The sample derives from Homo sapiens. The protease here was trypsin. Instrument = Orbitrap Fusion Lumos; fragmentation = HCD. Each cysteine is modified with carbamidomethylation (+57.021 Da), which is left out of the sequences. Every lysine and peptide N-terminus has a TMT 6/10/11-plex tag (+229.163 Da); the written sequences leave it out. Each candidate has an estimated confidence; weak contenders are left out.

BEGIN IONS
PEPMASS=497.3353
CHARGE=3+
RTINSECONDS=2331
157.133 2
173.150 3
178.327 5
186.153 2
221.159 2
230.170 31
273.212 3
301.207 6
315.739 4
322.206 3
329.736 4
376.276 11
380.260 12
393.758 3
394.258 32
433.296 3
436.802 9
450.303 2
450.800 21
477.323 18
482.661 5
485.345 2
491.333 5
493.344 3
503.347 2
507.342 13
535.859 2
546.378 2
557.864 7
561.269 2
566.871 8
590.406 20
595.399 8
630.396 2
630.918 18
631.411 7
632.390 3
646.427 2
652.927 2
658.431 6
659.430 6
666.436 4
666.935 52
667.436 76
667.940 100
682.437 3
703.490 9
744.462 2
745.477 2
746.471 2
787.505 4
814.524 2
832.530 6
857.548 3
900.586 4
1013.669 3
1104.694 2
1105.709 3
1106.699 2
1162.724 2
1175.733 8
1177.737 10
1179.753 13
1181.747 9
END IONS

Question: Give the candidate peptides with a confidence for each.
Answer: {"AKEILTK": "99%"}

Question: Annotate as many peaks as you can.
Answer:
376.28: y1+
477.32: y2+
590.41: y3+
703.49: y4+
832.53: y5+
595.40: y6++
301.21: b1+
329.74: b2++
787.51: b3+
394.26: b3++
900.59: b4+
450.80: b4++
1013.67: b5+
507.34: b5++
557.86: b6++
814.52: y5-H2O+
273.21: a1+
491.33: parent-H2O+++
230.17: whole tag